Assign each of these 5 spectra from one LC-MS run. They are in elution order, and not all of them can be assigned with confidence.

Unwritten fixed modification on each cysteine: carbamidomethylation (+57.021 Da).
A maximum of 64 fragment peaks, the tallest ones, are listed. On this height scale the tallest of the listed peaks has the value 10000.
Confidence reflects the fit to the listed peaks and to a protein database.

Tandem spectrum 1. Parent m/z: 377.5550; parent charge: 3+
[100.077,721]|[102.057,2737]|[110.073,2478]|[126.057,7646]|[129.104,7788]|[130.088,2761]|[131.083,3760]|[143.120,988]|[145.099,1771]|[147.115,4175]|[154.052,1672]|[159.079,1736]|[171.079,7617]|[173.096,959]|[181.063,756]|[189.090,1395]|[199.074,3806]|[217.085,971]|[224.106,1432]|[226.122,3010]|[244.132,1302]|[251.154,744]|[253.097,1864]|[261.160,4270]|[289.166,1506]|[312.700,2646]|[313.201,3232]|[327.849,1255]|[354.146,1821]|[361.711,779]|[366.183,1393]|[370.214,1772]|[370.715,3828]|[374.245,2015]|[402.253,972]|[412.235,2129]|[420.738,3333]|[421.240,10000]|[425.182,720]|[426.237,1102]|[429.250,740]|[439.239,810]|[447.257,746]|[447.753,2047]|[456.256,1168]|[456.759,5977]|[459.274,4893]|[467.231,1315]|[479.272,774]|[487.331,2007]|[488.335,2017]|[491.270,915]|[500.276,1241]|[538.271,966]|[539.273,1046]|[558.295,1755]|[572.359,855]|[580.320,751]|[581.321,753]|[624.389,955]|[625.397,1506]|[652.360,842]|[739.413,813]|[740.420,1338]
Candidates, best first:
- KQTAELGLNR via the M+1 peak [80%]
- TDVNLTILNK [15%]
More than one peptide fits the precursor and some of the fragments.
Fragment assignments (top candidate):
[100.077,721] unknown|[102.057,2737] imm E|[110.073,2478] unknown|[126.057,7646] unknown|[129.104,7788] unknown|[130.088,2761] unknown|[131.083,3760] unknown|[143.120,988] unknown|[145.099,1771] unknown|[147.115,4175] unknown|[154.052,1672] unknown|[159.079,1736] unknown|[171.079,7617] unknown|[173.096,959] unknown|[181.063,756] unknown|[189.090,1395] unknown|[199.074,3806] unknown|[217.085,971] unknown|[224.106,1432] unknown|[226.122,3010] unknown|[244.132,1302] unknown|[251.154,744] unknown|[253.097,1864] unknown|[261.160,4270] unknown|[289.166,1506] y2|[312.700,2646] unknown|[313.201,3232] unknown|[327.849,1255] unknown|[354.146,1821] unknown|[361.711,779] unknown|[366.183,1393] unknown|[370.214,1772] unknown|[370.715,3828] unknown|[374.245,2015] unknown|[402.253,972] y3|[412.235,2129] unknown|[420.738,3333] unknown|[421.240,10000] unknown|[425.182,720] unknown|[426.237,1102] unknown|[429.250,740] b4|[439.239,810] unknown|[447.257,746] unknown|[447.753,2047] unknown|[456.256,1168] unknown|[456.759,5977] unknown|[459.274,4893] y4|[467.231,1315] unknown|[479.272,774] unknown|[487.331,2007] unknown|[488.335,2017] unknown|[491.270,915] unknown|[500.276,1241] unknown|[538.271,966] unknown|[539.273,1046] unknown|[558.295,1755] b5|[572.359,855] y5|[580.320,751] unknown|[581.321,753] unknown|[624.389,955] unknown|[625.397,1506] unknown|[652.360,842] unknown|[739.413,813] unknown|[740.420,1338] unknown

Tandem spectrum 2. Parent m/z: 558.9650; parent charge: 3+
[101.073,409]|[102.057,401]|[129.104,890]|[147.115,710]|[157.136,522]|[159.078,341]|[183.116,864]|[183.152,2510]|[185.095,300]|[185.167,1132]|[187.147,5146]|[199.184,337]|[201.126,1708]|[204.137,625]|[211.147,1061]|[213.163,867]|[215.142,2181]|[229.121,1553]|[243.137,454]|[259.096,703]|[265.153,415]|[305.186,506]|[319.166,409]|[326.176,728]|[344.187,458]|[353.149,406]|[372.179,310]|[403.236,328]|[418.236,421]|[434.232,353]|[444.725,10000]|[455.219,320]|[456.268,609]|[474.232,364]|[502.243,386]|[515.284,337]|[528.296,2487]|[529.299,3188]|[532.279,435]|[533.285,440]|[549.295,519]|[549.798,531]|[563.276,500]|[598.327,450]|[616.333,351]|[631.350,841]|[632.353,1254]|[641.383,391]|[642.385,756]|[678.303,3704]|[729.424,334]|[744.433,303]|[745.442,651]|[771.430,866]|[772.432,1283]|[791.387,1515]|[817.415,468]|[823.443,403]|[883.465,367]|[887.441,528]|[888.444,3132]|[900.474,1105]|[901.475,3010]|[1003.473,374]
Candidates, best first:
- KGETVTLEN(deam)GQVVDGK [75%]
- anything else [25%]
Fragment assignments:
[101.073,409] imm Q|[102.057,401] imm E|[129.104,890] y1-H2O|[147.115,710] y1|[157.136,522] unknown|[159.078,341] unknown|[183.116,864] unknown|[183.152,2510] unknown|[185.095,300] unknown|[185.167,1132] unknown|[187.147,5146] unknown|[199.184,337] unknown|[201.126,1708] unknown|[204.137,625] y2|[211.147,1061] unknown|[213.163,867] unknown|[215.142,2181] unknown|[229.121,1553] unknown|[243.137,454] unknown|[259.096,703] unknown|[265.153,415] unknown|[305.186,506] unknown|[319.166,409] y3|[326.176,728] unknown|[344.187,458] unknown|[353.149,406] unknown|[372.179,310] unknown|[403.236,328] unknown|[418.236,421] y4|[434.232,353] unknown|[444.725,10000] unknown|[455.219,320] unknown|[456.268,609] unknown|[474.232,364] unknown|[502.243,386] unknown|[515.284,337] b5|[528.296,2487] unknown|[529.299,3188] unknown|[532.279,435] unknown|[533.285,440] unknown|[549.295,519] unknown|[549.798,531] unknown|[563.276,500] unknown|[598.327,450] b6-H2O|[616.333,351] b6|[631.350,841] unknown|[632.353,1254] unknown|[641.383,391] unknown|[642.385,756] unknown|[678.303,3704] unknown|[729.424,334] b7|[744.433,303] unknown|[745.442,651] unknown|[771.430,866] unknown|[772.432,1283] unknown|[791.387,1515] unknown|[817.415,468] y8|[823.443,403] unknown|[883.465,367] unknown|[887.441,528] unknown|[888.444,3132] unknown|[900.474,1105] unknown|[901.475,3010] unknown|[1003.473,374] unknown

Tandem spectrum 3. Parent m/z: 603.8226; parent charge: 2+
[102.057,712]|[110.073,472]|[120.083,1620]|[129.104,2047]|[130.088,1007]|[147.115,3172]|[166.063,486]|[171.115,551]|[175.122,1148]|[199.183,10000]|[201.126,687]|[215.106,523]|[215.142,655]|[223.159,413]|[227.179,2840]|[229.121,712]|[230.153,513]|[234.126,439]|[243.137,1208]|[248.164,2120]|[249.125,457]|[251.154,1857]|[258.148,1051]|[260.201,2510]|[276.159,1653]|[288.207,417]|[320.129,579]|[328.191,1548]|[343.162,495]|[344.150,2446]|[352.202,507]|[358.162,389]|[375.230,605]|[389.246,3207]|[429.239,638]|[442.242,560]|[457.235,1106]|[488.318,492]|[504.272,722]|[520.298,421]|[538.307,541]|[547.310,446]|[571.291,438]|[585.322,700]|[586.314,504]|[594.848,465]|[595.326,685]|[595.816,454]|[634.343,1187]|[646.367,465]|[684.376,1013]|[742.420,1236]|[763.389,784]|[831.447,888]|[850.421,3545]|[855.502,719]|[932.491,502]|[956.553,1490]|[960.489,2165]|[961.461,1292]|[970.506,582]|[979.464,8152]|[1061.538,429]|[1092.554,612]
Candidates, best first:
- LIESENMTLR via the M+1 peak [99%]
Fragment assignments:
[102.057,712] imm E|[110.073,472] unknown|[120.083,1620] unknown|[129.104,2047] unknown|[130.088,1007] unknown|[147.115,3172] unknown|[166.063,486] unknown|[171.115,551] unknown|[175.122,1148] y1|[199.183,10000] a2|[201.126,687] unknown|[215.106,523] unknown|[215.142,655] unknown|[223.159,413] unknown|[227.179,2840] b2|[229.121,712] unknown|[230.153,513] unknown|[234.126,439] unknown|[243.137,1208] unknown|[248.164,2120] unknown|[249.125,457] unknown|[251.154,1857] unknown|[258.148,1051] unknown|[260.201,2510] unknown|[276.159,1653] unknown|[288.207,417] y2|[320.129,579] unknown|[328.191,1548] unknown|[343.162,495] unknown|[344.150,2446] unknown|[352.202,507] unknown|[358.162,389] unknown|[375.230,605] unknown|[389.246,3207] unknown|[429.239,638] unknown|[442.242,560] unknown|[457.235,1106] unknown|[488.318,492] unknown|[504.272,722] unknown|[520.298,421] y4|[538.307,541] unknown|[547.310,446] unknown|[571.291,438] unknown|[585.322,700] unknown|[586.314,504] unknown|[594.848,465] unknown|[595.326,685] unknown|[595.816,454] unknown|[634.343,1187] y5|[646.367,465] unknown|[684.376,1013] unknown|[742.420,1236] unknown|[763.389,784] y6|[831.447,888] unknown|[850.421,3545] y7|[855.502,719] unknown|[932.491,502] unknown|[956.553,1490] unknown|[960.489,2165] unknown|[961.461,1292] y8-H2O|[970.506,582] unknown|[979.464,8152] y8|[1061.538,429] unknown|[1092.554,612] y9

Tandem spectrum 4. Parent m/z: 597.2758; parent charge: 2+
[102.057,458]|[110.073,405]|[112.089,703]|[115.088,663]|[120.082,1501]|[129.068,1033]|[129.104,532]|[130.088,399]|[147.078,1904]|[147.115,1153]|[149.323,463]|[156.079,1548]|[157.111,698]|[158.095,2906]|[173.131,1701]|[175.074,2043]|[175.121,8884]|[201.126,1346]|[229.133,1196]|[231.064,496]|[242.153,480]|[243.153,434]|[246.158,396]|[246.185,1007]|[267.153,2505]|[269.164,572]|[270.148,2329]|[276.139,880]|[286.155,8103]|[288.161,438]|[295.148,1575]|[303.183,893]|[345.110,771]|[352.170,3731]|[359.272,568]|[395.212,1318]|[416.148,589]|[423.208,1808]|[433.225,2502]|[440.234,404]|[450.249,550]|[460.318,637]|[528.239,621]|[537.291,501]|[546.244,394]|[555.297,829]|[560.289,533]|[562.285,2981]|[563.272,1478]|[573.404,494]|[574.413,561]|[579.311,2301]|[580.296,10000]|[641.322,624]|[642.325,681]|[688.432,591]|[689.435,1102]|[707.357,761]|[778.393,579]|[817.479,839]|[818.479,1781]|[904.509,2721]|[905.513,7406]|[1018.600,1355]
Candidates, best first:
- DDNAAFGAYLH [90%]
Fragment assignments:
[102.057,458] unknown|[110.073,405] imm H|[112.089,703] unknown|[115.088,663] unknown|[120.082,1501] imm F|[129.068,1033] unknown|[129.104,532] unknown|[130.088,399] unknown|[147.078,1904] unknown|[147.115,1153] unknown|[149.323,463] unknown|[156.079,1548] y1|[157.111,698] unknown|[158.095,2906] unknown|[173.131,1701] unknown|[175.074,2043] unknown|[175.121,8884] unknown|[201.126,1346] unknown|[229.133,1196] unknown|[231.064,496] b2|[242.153,480] unknown|[243.153,434] unknown|[246.158,396] unknown|[246.185,1007] unknown|[267.153,2505] unknown|[269.164,572] y2|[270.148,2329] unknown|[276.139,880] unknown|[286.155,8103] unknown|[288.161,438] unknown|[295.148,1575] unknown|[303.183,893] unknown|[345.110,771] b3|[352.170,3731] unknown|[359.272,568] unknown|[395.212,1318] unknown|[416.148,589] b4|[423.208,1808] unknown|[433.225,2502] unknown|[440.234,404] unknown|[450.249,550] unknown|[460.318,637] unknown|[528.239,621] unknown|[537.291,501] unknown|[546.244,394] unknown|[555.297,829] unknown|[560.289,533] y5|[562.285,2981] unknown|[563.272,1478] unknown|[573.404,494] unknown|[574.413,561] unknown|[579.311,2301] unknown|[580.296,10000] unknown|[641.322,624] unknown|[642.325,681] unknown|[688.432,591] unknown|[689.435,1102] unknown|[707.357,761] y6|[778.393,579] y7|[817.479,839] unknown|[818.479,1781] unknown|[904.509,2721] unknown|[905.513,7406] unknown|[1018.600,1355] unknown

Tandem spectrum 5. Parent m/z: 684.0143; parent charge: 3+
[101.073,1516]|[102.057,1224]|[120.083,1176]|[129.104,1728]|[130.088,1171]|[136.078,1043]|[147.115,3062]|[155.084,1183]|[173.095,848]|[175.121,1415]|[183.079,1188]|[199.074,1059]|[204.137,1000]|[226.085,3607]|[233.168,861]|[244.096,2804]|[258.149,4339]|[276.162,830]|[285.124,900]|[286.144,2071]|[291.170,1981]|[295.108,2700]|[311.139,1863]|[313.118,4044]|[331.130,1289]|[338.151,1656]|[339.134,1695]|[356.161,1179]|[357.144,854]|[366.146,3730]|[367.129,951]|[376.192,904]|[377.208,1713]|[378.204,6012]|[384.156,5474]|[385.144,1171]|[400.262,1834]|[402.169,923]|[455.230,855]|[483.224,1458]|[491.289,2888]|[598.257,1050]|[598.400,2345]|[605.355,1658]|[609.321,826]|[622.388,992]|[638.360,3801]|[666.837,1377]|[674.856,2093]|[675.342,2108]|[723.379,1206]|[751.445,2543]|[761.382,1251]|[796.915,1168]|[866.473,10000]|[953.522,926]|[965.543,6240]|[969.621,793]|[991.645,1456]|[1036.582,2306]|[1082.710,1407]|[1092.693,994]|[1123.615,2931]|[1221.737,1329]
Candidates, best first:
- EAQQFIDTYFDKYPGVK via the M+1 peak [90%]
Fragment assignments:
[101.073,1516] imm Q|[102.057,1224] a1|[120.083,1176] imm F|[129.104,1728] y1-H2O|[130.088,1171] y1-NH3|[136.078,1043] imm Y|[147.115,3062] y1|[155.084,1183] unknown|[173.095,848] a2|[175.121,1415] unknown|[183.079,1188] b2-H2O|[199.074,1059] unknown|[204.137,1000] unknown|[226.085,3607] unknown|[233.168,861] unknown|[244.096,2804] unknown|[258.149,4339] unknown|[276.162,830] unknown|[285.124,900] unknown|[286.144,2071] unknown|[291.170,1981] unknown|[295.108,2700] unknown|[311.139,1863] b3-H2O|[313.118,4044] unknown|[331.130,1289] unknown|[338.151,1656] unknown|[339.134,1695] unknown|[356.161,1179] unknown|[357.144,854] unknown|[366.146,3730] unknown|[367.129,951] unknown|[376.192,904] unknown|[377.208,1713] unknown|[378.204,6012] unknown|[384.156,5474] unknown|[385.144,1171] unknown|[400.262,1834] y4|[402.169,923] unknown|[455.230,855] unknown|[483.224,1458] unknown|[491.289,2888] unknown|[598.257,1050] unknown|[598.400,2345] unknown|[605.355,1658] unknown|[609.321,826] y10^2|[622.388,992] unknown|[638.360,3801] unknown|[666.837,1377] y11^2|[674.856,2093] unknown|[675.342,2108] unknown|[723.379,1206] y12^2|[751.445,2543] unknown|[761.382,1251] unknown|[796.915,1168] y13^2|[866.473,10000] unknown|[953.522,926] y8|[965.543,6240] unknown|[969.621,793] unknown|[991.645,1456] unknown|[1036.582,2306] unknown|[1082.710,1407] unknown|[1092.693,994] unknown|[1123.615,2931] unknown|[1221.737,1329] unknown

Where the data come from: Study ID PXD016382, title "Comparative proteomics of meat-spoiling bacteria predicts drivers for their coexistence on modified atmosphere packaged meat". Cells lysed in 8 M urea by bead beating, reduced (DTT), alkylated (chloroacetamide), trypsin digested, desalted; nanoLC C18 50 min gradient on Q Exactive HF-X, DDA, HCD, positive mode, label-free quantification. Conditions of this sample: material: bacterial cells; medium: meat simulation medium; time: exponential growth phase. Proteins were subjected to digestion with trypsin. Setup: Q Exactive HF-X, HCD.